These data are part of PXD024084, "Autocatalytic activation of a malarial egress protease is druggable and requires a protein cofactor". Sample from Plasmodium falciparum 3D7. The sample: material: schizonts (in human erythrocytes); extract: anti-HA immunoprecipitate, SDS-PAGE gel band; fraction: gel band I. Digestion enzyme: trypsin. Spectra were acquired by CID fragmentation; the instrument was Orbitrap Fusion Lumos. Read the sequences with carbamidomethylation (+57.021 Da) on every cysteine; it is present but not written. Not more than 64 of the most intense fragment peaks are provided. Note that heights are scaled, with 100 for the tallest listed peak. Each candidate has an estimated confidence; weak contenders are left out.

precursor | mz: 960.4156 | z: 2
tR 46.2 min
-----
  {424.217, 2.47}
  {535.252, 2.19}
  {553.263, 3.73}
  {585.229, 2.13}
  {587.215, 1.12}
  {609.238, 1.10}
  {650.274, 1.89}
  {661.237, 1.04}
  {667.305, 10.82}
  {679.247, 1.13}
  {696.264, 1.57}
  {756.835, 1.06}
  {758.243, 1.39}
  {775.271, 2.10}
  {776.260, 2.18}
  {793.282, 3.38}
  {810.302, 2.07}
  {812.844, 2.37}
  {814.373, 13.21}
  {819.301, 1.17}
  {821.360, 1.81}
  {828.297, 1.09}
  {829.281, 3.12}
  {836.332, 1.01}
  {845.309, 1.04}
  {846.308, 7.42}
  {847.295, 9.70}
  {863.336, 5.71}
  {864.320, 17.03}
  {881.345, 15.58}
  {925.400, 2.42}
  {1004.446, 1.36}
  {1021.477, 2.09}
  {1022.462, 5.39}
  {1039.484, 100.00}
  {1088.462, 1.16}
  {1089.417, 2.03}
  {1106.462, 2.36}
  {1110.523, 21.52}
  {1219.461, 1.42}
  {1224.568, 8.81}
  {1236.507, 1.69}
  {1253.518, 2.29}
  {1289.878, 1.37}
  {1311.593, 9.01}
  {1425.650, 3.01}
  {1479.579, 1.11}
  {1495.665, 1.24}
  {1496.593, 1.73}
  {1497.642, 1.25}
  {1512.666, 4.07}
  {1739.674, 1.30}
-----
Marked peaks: 424.217 y3; 553.263 y4; 667.305 y5; 814.373 y6; 1039.484 y8; 1110.523 y9; 1224.568 y10; 1311.593 y11; 1425.650 y12; 1512.666 y13; 756.835 y13++; 821.360 y14++; 609.238 b5; 696.264 b6; 810.302 b7; 881.345 b8; 1106.462 b10; 1253.518 b11; 1496.593 b13; 535.252 y4-H2O; 650.274 y5-NH3; 925.400 y7-NH3; 1021.477 y8-H2O; 1022.462 y8-NH3; 1495.665 y13-NH3; 812.844 y14-NH3++; 679.247 b6-NH3; 793.282 b7-NH3; 863.336 b8-H2O; 864.320 b8-NH3; 1088.462 b10-H2O; 1089.417 b10-NH3; 1236.507 b11-NH3; 1479.579 b13-NH3
Assignment: FMESNSNAPQFNENYK 0.99
Elemental formula: C83H118N22O29S; Calculated monoisotopic mass: 1918.8156 Da; Precursor error: +0.6 ppm; Bonds covered: 11 of 15; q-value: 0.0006; Source protein: Merozoite surface protein MSA180 (PF3D7_1014100, Q8IJQ4); Species: Plasmodium falciparum; Specificity: one end was not made by the enzyme; Residues whose order the peaks leave open: F1-M2, P9-Q10, N14-K16